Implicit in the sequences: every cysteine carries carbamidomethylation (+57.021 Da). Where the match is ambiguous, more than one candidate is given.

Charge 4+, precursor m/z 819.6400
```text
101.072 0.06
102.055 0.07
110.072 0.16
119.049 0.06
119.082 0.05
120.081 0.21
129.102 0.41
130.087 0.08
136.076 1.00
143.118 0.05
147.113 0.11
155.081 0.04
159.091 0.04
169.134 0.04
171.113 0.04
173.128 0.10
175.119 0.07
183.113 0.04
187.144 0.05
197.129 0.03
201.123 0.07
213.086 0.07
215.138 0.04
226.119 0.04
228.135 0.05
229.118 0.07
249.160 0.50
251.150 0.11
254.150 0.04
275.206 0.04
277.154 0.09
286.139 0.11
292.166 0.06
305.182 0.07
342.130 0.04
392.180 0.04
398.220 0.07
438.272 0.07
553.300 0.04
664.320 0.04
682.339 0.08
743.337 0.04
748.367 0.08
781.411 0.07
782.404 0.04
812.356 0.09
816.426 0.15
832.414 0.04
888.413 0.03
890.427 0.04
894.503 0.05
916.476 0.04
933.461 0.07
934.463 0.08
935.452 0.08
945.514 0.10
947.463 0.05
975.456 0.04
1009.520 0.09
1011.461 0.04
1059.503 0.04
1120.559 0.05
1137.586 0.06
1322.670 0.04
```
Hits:
1) YLDGLTAERTSQN[Deamidated]SELNNMQDLVEDYKK (prob. 0.40)
2) YLDGLTAERTSQ[Deamidated]NSELNNMQDLVEDYKK (prob. 0.25)
3) YLDGLTAERTSQNSELN[Deamidated]NMQDLVEDYKK (prob. 0.15)
4) YLDGLTAERTSQNSELNN[Deamidated]MQDLVEDYKK (prob. 0.15)
Protein match: Keratin, type II cytoskeletal 2 epidermal (KRT2, P35908); Organism: Homo sapiens; Precursor neutral mass: 3274.531 Da
Ions assigned under the best match: Imm-Y (136.076) | a2 (249.160) | y1-H2O (129.102) | y1 (147.113) | int(LDG) (286.139) | y8 (1009.520) | b2 (277.154) | y1-NH3 (130.087) | y5 (682.339) | int(LD-CO) (201.123) | y6 (781.411) | int(LD) (229.118) | y3 (438.272) | Imm-E (102.055) | Imm-Q (101.072) | y9 (1137.586) | int(YK) (292.166) | y7 (894.503) | b10 (1120.559) | b17++ (947.463) | int(LN) (228.135) | int(GL-CO) (143.118) | int(LT-CO) (187.144) | b16++ (890.427) | y4 (553.300) | y2 (275.206) | int(GL) (171.113) | int(LT) (215.138) | y5-H2O (664.320) | b3 (392.180) | int(LT-H2O) (197.129)

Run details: Sample organism: Homo sapiens. Experimental condition: material: primary fibroblasts; treatment: untreated control; extract: cytoplasmic fraction; method: LC-MS/MS data-dependent, Q Exactive, label-free. Digestion protease: trypsin. Fragmentation was carried out by HCD.